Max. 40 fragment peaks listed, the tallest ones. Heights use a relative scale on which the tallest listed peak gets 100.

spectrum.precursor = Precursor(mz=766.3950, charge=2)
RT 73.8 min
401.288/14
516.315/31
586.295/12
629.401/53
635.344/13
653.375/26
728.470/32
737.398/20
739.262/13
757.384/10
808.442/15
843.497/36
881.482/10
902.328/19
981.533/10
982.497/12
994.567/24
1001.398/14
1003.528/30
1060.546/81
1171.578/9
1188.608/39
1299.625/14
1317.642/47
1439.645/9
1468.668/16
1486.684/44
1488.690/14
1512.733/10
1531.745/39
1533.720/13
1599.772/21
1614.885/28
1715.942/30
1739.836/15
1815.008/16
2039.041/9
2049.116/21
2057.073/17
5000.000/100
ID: TIEQGC(cam)DVLDILR
Certainty: 50%
Other contenders: TLEQGC(cam)DVLDILR - 50%
Measured neutral mass: 1530.775 Da
Assigned peaks under the best match:
401.288	y3
516.315	y4
586.295	y10-NH3++
629.401	y5
728.470	y6
757.384	p-H2O++
843.497	y7
1003.528	y8
1060.546	y9
1171.578	y10-NH3
1188.608	y10
1317.642	y11

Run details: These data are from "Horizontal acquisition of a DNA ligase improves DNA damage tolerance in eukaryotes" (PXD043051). In terms of species, the sample is from Adineta vaga. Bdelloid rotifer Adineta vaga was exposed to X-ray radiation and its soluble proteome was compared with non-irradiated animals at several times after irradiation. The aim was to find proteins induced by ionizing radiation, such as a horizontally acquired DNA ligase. Sample details: material: whole animal soluble protein extract. The proteins had been digested by trypsin. The instrument in this experiment was timsTOF Pro.